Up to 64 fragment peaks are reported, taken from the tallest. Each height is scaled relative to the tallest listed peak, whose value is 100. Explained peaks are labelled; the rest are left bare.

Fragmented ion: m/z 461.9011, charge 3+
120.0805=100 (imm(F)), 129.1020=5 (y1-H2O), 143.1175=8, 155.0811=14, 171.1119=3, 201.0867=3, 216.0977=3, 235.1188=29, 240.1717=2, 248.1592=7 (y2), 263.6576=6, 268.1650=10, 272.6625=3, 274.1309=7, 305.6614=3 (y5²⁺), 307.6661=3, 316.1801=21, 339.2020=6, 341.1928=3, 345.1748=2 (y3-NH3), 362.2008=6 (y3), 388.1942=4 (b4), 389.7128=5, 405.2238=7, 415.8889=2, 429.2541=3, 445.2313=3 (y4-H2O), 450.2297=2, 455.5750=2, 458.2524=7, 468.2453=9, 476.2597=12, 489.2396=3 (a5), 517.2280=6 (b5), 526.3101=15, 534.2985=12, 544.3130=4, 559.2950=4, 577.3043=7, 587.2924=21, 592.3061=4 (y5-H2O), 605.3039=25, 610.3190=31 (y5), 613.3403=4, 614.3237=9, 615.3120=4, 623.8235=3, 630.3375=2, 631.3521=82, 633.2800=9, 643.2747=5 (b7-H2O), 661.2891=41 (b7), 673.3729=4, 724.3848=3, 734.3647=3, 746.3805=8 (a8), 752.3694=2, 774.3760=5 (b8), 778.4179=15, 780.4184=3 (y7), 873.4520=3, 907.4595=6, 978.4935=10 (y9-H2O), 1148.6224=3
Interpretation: SRGSESGIFTNTK - very high
Mass error: +1.8 ppm
Bonds covered: 7 of 12
Organism: Homo sapiens

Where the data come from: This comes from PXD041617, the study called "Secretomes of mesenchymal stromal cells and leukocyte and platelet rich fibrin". organism=Homo sapiens. Conditions of this sample: material: L-PRF conditioned medium; extract: conditioned medium, 3 kDa ultrafiltration. Digestion enzyme: trypsin. Fragmentation: HCD; instrument: LTQ Orbitrap Elite.